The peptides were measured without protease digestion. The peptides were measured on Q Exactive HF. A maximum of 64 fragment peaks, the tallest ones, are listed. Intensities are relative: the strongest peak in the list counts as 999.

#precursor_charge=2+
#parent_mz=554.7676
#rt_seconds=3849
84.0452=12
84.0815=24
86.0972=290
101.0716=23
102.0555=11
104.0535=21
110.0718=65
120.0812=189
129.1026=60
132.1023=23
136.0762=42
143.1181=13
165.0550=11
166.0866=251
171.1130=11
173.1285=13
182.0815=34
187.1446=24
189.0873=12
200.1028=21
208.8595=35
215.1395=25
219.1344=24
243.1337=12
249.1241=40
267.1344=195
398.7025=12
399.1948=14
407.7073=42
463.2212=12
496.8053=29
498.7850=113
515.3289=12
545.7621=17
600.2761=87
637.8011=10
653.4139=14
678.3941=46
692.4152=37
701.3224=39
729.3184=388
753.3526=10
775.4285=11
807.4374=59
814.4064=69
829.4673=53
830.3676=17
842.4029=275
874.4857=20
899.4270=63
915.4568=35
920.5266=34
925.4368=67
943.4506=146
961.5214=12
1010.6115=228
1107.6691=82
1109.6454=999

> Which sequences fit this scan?
1) AQREDELTF (0.99)

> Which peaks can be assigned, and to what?
m/z 84.05: imm. E-H2O
m/z 86.10: imm. L/I
m/z 101.07: imm. Q
m/z 102.06: imm. E
m/z 120.08: imm. F
m/z 166.09: y1+
m/z 187.14: internal LT-CO
m/z 200.10: b2+
m/z 215.14: internal LT
m/z 243.13: internal EL
m/z 249.12: y2-H2O+
m/z 267.13: y2+
m/z 463.22: b8-H2O++
m/z 545.76: precursor-H2O++
m/z 600.28: b5+
m/z 701.32: a6+
m/z 729.32: b6+
m/z 814.41: a7+
m/z 842.40: b7+
m/z 915.46: a8+
m/z 925.44: b8-H2O+
m/z 943.45: b8+

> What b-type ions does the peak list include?
b2, b5, b6, b7 and b8.

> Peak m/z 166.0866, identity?
That's y1+ at m/z 166.0866, in other words the last residue (F), charge 1+.